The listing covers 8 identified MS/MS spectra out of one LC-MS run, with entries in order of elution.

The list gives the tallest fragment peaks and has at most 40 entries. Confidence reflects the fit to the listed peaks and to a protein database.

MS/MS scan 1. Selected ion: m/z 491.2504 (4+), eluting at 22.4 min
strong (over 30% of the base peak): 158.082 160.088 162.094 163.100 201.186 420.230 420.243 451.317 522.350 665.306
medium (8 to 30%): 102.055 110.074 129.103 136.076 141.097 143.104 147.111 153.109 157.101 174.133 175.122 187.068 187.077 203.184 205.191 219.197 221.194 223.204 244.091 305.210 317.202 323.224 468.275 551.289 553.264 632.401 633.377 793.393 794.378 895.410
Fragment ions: y1 +K[iTRAQ8plex] at 451.32 | y2 +A at 522.35 | b1 +[iTRAQ8plex]-D at 420.24 | b2 +M at 551.29 | b4 +NQ at 793.39 | y3-NH3 at 633.38 | y3-NH3++ at 317.20 | imm E at 102.06
Call: [iTRAQ8plex]-DMNQFGEGEQAK[iTRAQ8plex] (0.90)

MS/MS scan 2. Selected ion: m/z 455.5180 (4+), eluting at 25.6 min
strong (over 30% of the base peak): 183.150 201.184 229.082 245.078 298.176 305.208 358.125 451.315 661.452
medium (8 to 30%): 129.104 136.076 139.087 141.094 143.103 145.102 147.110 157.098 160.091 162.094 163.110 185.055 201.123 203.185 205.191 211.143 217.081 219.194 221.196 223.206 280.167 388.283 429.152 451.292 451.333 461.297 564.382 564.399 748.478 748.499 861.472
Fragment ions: y1 +K[iTRAQ8plex] at 451.32 | y2 +L at 564.40 | y3 +P at 661.45 | y4 +S at 748.48 | b2 +[Acetyl]-AD at 229.08 | b3 +E at 358.13 | b5 +AK[iTRAQ8plex] at 861.47 | int(PIS) at 298.18
Call: [Acetyl]-ADEAK[iTRAQ8plex]PISPLK[iTRAQ8plex] (0.90)

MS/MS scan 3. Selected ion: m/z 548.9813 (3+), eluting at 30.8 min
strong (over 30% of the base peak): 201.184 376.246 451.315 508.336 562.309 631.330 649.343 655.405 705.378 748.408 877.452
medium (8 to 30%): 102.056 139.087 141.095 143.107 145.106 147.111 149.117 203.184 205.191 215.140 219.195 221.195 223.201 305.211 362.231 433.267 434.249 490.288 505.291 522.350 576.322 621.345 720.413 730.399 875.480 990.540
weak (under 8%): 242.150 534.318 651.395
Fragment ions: y1 +K[iTRAQ8plex] at 451.32 | y2 +G at 508.34 | y3 +F at 655.41 | b1 +[iTRAQ8plex]-A at 376.25 | b2 +G at 433.27 | b3 +E at 562.31 | b4 +S at 649.34 | b5 +V at 748.41 | b6 +E at 877.45 | b7 +L at 990.54 | y6-NH3++ at 490.29 | b4-H2O at 631.33 | b5-H2O at 730.40 | a3 at 534.32 | a4 at 621.35 | a5 at 720.41 | whole tag at 305.21
Call: [iTRAQ8plex]-AGESVELFGK[iTRAQ8plex] (0.99)

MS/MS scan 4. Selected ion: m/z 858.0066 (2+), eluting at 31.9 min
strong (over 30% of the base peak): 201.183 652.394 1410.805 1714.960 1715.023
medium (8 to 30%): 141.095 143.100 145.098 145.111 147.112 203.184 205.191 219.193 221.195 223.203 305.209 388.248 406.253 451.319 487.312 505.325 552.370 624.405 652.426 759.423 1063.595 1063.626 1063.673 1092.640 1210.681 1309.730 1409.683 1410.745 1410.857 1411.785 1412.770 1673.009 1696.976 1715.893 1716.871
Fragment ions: y1 +K[iTRAQ8plex] at 451.32 | y2 +T at 552.37 | y7 at 1063.63 | y8 +F at 1210.68 | b1 +[iTRAQ8plex]-T at 406.25 | b2 +V at 505.33 | b3 +F at 652.39 | b7 at 1092.64 | b2-H2O at 487.31 | a3 at 624.41 | prec at 1715.02 | whole tag at 305.21
Call: [iTRAQ8plex]-TVFPLTEATK[iTRAQ8plex] (0.99)

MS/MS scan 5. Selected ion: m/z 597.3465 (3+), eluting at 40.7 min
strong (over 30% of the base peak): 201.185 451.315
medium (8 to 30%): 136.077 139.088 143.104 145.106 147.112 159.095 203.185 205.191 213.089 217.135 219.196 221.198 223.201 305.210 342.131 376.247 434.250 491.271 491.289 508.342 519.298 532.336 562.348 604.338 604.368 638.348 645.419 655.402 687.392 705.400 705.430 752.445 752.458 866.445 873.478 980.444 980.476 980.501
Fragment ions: y1 +K[iTRAQ8plex] at 451.32 | y2 +G at 508.34 | y3 +F at 655.40 | y4 +P at 752.46 | b1 +[iTRAQ8plex]-E at 434.25 | b2 +G at 491.27 | b3 +L at 604.37 | b4 +T at 705.40 | b4-H2O at 687.39 | b6-H2O at 873.48 | whole tag at 305.21
Call: [iTRAQ8plex]-EGLTVSFPFGK[iTRAQ8plex] (0.99)

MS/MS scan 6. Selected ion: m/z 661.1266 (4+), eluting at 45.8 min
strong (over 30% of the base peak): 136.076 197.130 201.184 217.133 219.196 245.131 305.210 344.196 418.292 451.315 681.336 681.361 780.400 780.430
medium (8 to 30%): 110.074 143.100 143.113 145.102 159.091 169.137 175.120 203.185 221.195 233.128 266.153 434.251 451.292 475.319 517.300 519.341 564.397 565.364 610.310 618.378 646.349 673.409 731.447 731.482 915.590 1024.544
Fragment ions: y1 +R at 175.12 | y4 +TQI at 517.30 | y5 +E at 646.35 | b1 +[iTRAQ8plex]-L at 418.29 | b2 +T at 519.34 | b4 +PG at 673.41 | imm H at 110.07 | imm Y at 136.08 | whole tag at 305.21
Call: [iTRAQ8plex]-LTPGVIYVGHLPPALYETQIR (0.90)

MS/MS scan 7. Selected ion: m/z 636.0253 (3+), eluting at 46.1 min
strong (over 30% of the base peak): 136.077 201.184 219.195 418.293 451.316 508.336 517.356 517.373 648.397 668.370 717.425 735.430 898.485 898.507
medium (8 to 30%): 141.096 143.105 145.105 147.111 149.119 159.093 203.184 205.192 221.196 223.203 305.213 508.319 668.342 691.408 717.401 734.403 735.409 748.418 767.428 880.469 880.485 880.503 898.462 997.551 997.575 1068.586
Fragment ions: y1 +K[iTRAQ8plex] at 451.32 | y2 +G at 508.34 | y3 +C[Carbamidomethyl] at 668.37 | y4 +V at 767.43 | b1 +[iTRAQ8plex]-L at 418.29 | b2 +V at 517.37 | b3 +M at 648.40 | b4 +S at 735.43 | b5 +Y at 898.51 | b6 +V at 997.58 | b7 +A at 1068.59 | b4-H2O at 717.43 | b5-H2O at 880.49 | imm Y at 136.08 | whole tag at 305.21
Call: [iTRAQ8plex]-LVMSYVAAVC[Carbamidomethyl]GK[iTRAQ8plex] (0.99)

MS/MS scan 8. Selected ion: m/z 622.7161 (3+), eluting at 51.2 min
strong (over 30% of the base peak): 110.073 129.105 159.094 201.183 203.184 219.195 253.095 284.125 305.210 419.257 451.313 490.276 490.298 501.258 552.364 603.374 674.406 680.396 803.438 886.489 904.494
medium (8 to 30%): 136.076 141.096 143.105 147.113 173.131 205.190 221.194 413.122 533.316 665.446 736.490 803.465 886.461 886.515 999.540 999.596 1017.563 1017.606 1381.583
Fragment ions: y1 +K[iTRAQ8plex] at 451.31 | y2 +T at 552.36 | y3 +L at 665.45 | y4 +A at 736.49 | b1 +[iTRAQ8plex]-N at 419.26 | b2 +A at 490.30 | b3 +I at 603.37 | b4 +A at 674.41 | b5 +E at 803.47 | b6 +T at 904.49 | b7 +I at 1017.61 | b6-H2O at 886.49 | b7-H2O at 999.60 | whole tag at 305.21
Call: [iTRAQ8plex]-NAIAETIIALTK[iTRAQ8plex] (0.99)

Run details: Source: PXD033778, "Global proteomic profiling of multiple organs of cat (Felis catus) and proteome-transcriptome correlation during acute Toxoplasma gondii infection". Organism(s): Felis catus. Sample details: time: 7 days post-infection. The protein sample was treated with trypsin for digestion. Measurements were performed with TripleTOF 5600 as the instrument.